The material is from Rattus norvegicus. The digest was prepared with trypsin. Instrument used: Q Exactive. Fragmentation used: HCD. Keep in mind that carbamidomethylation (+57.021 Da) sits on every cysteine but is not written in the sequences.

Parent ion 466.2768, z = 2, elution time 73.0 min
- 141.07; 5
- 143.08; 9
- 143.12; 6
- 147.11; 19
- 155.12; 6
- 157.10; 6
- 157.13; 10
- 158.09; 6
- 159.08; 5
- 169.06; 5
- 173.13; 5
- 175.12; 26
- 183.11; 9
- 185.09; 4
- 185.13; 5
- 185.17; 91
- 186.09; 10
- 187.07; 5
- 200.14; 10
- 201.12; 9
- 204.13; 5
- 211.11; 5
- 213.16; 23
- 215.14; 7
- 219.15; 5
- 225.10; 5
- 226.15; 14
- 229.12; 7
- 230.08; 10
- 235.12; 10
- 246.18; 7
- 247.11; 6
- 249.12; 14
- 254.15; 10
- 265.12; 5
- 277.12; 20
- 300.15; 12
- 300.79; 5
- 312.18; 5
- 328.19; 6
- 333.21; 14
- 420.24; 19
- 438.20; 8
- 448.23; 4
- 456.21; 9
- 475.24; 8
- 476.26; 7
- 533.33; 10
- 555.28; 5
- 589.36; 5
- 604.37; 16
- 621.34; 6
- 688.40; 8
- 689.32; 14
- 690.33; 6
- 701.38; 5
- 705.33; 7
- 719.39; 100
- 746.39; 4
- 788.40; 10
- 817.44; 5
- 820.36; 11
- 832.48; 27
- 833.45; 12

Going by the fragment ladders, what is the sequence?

Taking the precursor at m/z 466.2768 with its charge of 2+, we get a neutral mass of 930.539 Da.

y fragments, read from the C-terminus, starting with one water and one proton (19.018):
y1 147.11: +128.09 = K
y2 246.18: +99.07 = V
y3 333.21: +87.03 = S
y4 420.24: +87.03 = S
y5 533.33: +113.09 = L/I
y6 604.37: +71.04 = A
y7 719.39: +115.02 = D
y8 832.48: +113.09 = L/I
Remaining mass between the last y ion and MH+: 99.07 = V

b series from the N-terminal end, starting value H+ (1.007):
b2 213.16: +212.15 = a gap that could be L/I + V
b3 328.19: +115.03 = D

It matches VLDALSSVK, which is 930.539 Da by calculation. Telling L from I takes more than these masses.

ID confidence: very strong, 99%
Matched peaks:
mz,ion
147.11,y1
157.13,internal AL-28
159.08,internal DA-28
173.13,internal LS-28
183.11,internal LS-18
185.13,internal AL
185.17,a2
187.07,internal DA
201.12,internal LS
213.16,b2
229.12,internal LD
246.18,y2
300.15,internal LDA
328.19,b3
333.21,y3
420.24,y4
533.33,y5
604.37,y6
701.38,y7-18
719.39,y7
832.48,y8